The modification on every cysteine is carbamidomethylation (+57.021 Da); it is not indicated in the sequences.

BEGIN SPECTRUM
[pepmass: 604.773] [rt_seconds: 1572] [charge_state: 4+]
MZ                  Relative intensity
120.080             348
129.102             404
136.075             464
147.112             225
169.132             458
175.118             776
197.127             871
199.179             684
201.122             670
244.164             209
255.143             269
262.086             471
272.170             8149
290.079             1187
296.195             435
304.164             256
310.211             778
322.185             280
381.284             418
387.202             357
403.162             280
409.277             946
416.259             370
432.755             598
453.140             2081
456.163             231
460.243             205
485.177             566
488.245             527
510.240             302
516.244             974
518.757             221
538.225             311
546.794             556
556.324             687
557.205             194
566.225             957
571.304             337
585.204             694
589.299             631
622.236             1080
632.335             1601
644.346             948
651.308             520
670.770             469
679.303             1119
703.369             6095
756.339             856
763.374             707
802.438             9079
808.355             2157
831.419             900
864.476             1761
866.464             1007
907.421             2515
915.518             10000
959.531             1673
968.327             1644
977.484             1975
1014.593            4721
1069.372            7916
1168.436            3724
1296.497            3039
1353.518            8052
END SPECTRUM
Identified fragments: y1 +R = 175.118 | y2 +P = 272.170 | y4 +TD = 488.245 | y6 +HM = 756.339 | y11++ = 670.770 | b3 +IIC = 387.202 | b4 +E = 516.244 | b5 +Y = 679.303 | y2-NH3 = 255.143 | a2 = 199.179 | a5 = 651.308 | immonium Y = 136.075
Putative IDs:
1) IICEYLGGAVTCDAHHMTDPR - high, 90%
Mods: only the fixed ones | Chemical formula: C101H158N30O33S3 | Bonds covered: 8 of 20 | From protein: 3-oxoacyl-[acyl-carrier-protein] synthase (PPAR00522_LOCUS16765, A0A7S0V9B0) | Location: 296-316 | Order not fixed by the main ion series: I1-C3, L6-V10, T11-H15, H16-M17, T18-D19

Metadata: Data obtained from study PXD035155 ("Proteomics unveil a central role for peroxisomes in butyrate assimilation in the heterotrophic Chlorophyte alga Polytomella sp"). The sample originates from Polytomella sp. SAG 198.80. Recorded for this sample: strain: SAG 198.80; material: cells; medium: HAP medium with acetate (1 gC/L); time: exponential growth phase. Proteolysis was carried out with trypsin. The mass spectrometer was Q Exactive HF.